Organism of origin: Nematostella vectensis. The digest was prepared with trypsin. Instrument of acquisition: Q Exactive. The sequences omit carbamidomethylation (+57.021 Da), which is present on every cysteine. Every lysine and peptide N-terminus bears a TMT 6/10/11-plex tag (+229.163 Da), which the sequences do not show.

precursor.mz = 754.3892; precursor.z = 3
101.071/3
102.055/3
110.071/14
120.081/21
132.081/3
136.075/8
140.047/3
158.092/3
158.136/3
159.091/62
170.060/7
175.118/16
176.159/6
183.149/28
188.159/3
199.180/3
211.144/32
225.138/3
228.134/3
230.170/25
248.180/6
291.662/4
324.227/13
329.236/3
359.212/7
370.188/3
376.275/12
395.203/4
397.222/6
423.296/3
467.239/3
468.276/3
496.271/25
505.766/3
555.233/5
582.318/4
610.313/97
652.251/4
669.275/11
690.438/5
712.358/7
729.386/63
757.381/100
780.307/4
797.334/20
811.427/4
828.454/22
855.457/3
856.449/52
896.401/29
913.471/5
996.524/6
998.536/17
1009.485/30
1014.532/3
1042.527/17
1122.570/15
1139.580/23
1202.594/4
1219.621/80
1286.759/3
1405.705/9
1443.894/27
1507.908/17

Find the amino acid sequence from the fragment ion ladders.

Precursor (3+) at m/z 754.3892: neutral mass 2260.146 Da.

y-ion series, C-terminus onward, starting at 19.018 (water plus a proton):
y1 175.118: +156.100 = R
y3 395.203: +220.085 = a gap consistent with G + Y
y4 555.233: +160.030 = C(+57.02)
y5 669.275: +114.042 = N
y6 797.334: +128.059 = Q
y7 896.401: +99.067 = V
y8 1009.485: +113.084 = L/I
y9 1122.570: +113.085 = L/I
y10 1219.621: +97.051 = P
y11 1405.705: +186.084 = W
Gap between the last y ion and the whole peptide (MH+): 855.45 = residues not identified by this step

For the b series, read from the N-terminus and start from a proton (1.007):
b1 359.212: +358.205 = E with the terminal +229.16
b2 496.271: +137.059 = H
b3 610.313: +114.042 = N
b4 757.381: +147.068 = F
b5 856.449: +99.068 = V
b6 1042.527: +186.078 = W
b7 1139.580: +97.053 = P

So far the sequence reads EHNFVWPLLVQNC<gap 220.085>R, with masses in place of the unread parts. Leu and Ile weigh the same, so both are written L.

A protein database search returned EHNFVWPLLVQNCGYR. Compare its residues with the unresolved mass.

The gap of 220.085 is GY, calculated 220.085.
Whole peptide: calculated 2260.141 Da, measured 2260.146.

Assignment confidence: very high
Fragment assignments: 101.07 immonium Q | 102.06 immonium E | 110.07 immonium H | 120.08 immonium F | 136.08 immonium Y | 158.09 y1-NH3 | 159.09 immonium W | 175.12 y1 | 183.15 PL-CO internal | 211.14 PL internal | 228.13 VQ internal | 230.17 intact tag | 324.23 PLL internal | 359.21 b1 | 370.19 b4-H2O(2+) | 395.20 y3 | 397.22 WPL internal | 423.30 PLLV internal | 468.28 a2 | 496.27 b2 | 555.23 y4 | 582.32 a3 | 610.31 b3 | 652.25 y5-NH3 | 669.28 y5 | 729.39 a4 | 757.38 b4 | 780.31 y6-NH3 | 797.33 y6 | 828.45 a5 | 856.45 b5 | 896.40 y7 | 1009.49 y8 | 1014.53 a6 | 1042.53 b6 | 1122.57 y9 | 1139.58 b7 | 1202.59 y10-NH3 | 1219.62 y10 | 1405.71 y11